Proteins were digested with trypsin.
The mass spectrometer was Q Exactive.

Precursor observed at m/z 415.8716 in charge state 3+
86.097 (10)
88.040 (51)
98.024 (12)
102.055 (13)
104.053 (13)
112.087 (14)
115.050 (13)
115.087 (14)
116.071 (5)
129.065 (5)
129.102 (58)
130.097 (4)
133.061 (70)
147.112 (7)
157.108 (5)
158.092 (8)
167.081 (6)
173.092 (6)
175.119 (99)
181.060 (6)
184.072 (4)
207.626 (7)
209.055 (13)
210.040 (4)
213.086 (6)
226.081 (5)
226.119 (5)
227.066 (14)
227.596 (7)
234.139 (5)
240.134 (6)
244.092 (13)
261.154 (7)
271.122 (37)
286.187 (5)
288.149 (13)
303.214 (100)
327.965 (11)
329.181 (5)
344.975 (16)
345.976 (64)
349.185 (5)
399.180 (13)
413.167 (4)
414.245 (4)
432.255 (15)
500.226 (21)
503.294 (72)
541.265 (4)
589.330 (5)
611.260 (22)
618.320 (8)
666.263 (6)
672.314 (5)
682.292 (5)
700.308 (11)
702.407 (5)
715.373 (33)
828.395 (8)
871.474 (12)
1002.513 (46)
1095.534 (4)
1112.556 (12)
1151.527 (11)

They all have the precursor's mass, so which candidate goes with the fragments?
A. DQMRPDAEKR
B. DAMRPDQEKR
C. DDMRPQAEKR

It's A: DQMRPDAEKR.

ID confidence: 0.99
Labelled peaks: 175.119 [y1]; 303.214 [y2]; 432.255 [y3]; 503.294 [y4]; 618.320 [y5]; 715.373 [y6]; 871.474 [y7]; 1002.513 [y8]; 244.092 [b2]; 157.108 [y1-H2O]; 158.092 [y1-NH3]; 286.187 [y2-NH3]; 414.245 [y3-H2O]; 207.626 [y3-H2O++]; 349.185 [y6-H2O++]; 1112.556 [y9-H2O]; 226.081 [b2-H2O]; 227.066 [b2-NH3]; 611.260 [b5-NH3]; 88.040 [a1]; 213.086 [internal PD]; 288.149 [internal MR]; 329.181 [internal AEK]; 413.167 [internal PDAE]; 500.226 [internal MRPD]; 541.265 [internal PDAEK]; 102.055 [Imm-E]; 104.053 [Imm-M]; 112.087 [Imm-R-NH3]